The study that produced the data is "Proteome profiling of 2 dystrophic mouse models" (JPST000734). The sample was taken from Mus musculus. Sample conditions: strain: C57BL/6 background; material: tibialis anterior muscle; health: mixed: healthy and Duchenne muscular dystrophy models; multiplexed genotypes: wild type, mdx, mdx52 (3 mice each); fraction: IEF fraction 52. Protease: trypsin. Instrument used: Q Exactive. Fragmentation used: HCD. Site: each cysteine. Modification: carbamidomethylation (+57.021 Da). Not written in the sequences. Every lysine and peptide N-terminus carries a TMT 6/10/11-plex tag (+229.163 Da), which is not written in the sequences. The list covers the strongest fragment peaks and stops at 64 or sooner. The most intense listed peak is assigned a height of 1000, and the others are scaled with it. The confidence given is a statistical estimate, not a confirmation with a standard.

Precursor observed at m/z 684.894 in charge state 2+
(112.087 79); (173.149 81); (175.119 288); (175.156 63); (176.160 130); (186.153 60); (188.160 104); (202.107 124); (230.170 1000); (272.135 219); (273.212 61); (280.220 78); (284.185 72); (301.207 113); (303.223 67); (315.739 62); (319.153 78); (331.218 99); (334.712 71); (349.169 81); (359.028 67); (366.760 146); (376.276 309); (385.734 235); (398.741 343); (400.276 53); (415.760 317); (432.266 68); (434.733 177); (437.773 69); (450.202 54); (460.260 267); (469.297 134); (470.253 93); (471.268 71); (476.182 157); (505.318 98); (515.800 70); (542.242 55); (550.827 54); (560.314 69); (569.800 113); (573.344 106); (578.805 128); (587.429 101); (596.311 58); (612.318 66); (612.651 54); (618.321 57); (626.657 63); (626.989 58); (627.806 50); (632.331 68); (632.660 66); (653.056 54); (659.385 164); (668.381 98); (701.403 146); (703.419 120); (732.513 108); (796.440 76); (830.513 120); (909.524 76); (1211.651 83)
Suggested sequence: TEIQYEK
ID confidence: 0.99
Formula: C56[13C]8H103N11[15N]2O19 | Matched intensity: 31% | Bonds covered: 6 of 6 | Protein match: WD repeat and FYVE domain-containing protein 3 (Wdfy3, Q6VNB8) | Organism: Mus musculus | Observed mass: 1367.773 Da
Assignments: 376.276 y1; 505.318 y2; 668.381 y3; 796.440 y4; 909.524 y5; 331.218 b1; 460.260 b2; 573.344 b3; 701.403 b4; 303.223 a1; 432.266 a2; 230.170 tag ion